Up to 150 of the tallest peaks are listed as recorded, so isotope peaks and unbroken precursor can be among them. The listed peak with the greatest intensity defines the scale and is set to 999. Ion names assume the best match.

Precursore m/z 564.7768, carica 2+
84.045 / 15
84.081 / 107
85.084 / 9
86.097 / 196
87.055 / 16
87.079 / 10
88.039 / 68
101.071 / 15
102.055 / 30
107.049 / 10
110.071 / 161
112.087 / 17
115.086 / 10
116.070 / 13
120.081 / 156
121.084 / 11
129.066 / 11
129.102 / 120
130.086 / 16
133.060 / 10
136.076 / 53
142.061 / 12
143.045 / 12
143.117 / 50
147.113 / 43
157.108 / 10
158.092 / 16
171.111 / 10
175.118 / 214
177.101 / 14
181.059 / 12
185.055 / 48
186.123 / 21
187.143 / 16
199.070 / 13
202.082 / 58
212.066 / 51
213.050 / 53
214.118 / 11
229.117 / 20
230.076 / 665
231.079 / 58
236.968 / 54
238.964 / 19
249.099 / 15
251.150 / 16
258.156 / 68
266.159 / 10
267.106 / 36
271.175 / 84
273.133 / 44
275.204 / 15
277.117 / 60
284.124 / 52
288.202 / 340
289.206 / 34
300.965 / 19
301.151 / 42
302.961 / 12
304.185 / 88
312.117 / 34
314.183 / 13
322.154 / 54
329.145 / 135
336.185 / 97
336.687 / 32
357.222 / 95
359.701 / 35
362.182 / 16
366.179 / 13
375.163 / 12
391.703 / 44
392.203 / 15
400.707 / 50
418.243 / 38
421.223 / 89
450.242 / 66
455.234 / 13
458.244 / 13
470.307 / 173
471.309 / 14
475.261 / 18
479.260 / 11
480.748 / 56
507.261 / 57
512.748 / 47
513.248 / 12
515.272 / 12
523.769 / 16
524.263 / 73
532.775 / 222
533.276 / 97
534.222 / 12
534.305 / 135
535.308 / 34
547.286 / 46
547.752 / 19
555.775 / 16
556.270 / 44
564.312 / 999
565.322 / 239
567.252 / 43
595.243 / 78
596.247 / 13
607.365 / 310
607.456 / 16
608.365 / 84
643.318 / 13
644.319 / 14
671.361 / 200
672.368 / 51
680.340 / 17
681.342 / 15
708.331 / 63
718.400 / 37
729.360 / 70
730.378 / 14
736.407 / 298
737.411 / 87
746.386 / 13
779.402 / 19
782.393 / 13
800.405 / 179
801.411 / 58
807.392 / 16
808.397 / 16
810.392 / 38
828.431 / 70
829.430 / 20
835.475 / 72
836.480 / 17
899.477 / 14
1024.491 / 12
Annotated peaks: 175.12 y1, 322.15 y2, 421.22 y3, 534.31 y4, 671.36 y5, 336.19 y5(2+), 800.41 y6, 400.71 y6(2+), 899.48 y7, 450.24 y7(2+), 507.26 y8(2+), 230.08 b2, 329.15 b3, 595.24 b5, 708.33 b6, 807.39 b7, 157.11 y1-H2O, 158.09 y1-NH3, 258.16 y2-CH4SO, 357.22 y3-CH4SO, 470.31 y4-CH4SO, 607.37 y5-CH4SO, 304.19 y5-CH4SO(2+), 736.41 y6-CH4SO, 782.39 y6-H2O, 391.70 y6-H2O(2+), 835.48 y7-CH4SO, 418.24 y7-CH4SO(2+), 475.26 y8-CH4SO(2+), 212.07 b2-H2O, 213.05 b2-NH3, 312.12 b3-NH3, 88.04 a1, 202.08 a2, 301.15 a3, 567.25 a5, 779.40 a7, 532.78 parent-CH4SO(2+), 555.78 parent-H2O(2+), 556.27 parent-NH3(2+), 186.12 int NV-CO, 214.12 int NV, 229.12 int VE, 249.10 int EH-H2O, 251.15 int HL, 267.11 int EH, 366.18 int VEH, 479.26 int VEHL, 84.05 imm E-H2O, 86.10 imm L/I, 87.06 imm N, 102.06 imm E, 110.07 imm H, 112.09 imm R-NH3, 231.08 b2 M+1, 336.69 y5(2+) M+1, 392.20 y6-H2O(2+) M+1, 471.31 y4-CH4SO M+1, 533.28 parent-CH4SO(2+) M+1, 535.31 y4 M+1, 596.25 b5 M+1, 608.37 y5-CH4SO M+1, 672.37 y5 M+1, 737.41 y6-CH4SO M+1, 801.41 y6 M+1, 808.40 b7 M+1, 836.48 y7-CH4SO M+1
Potential peptides:
  DNVEHLVM[+15.9949]R (confidence 99%)
Modifications: oxidation on M8; Elemental formula: C46H77N15O16S; Precursor error: -0.3 ppm; Matched intensity: 60%; Backbone bonds with an ion: 8 of 8; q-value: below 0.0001; Protein: 26S proteasome regulatory subunit RPN9 (RPN9, Q04062); Order not shown by the fragments: none

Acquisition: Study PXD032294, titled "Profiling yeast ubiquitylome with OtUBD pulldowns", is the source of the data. The material is from Saccharomyces cerevisiae. Conditions of this sample: material: whole cell lysate, affinity pulldown eluate; medium: YPD; time: mid-exponential phase. Enzyme used for proteolysis: trypsin. Data acquired on Q Exactive.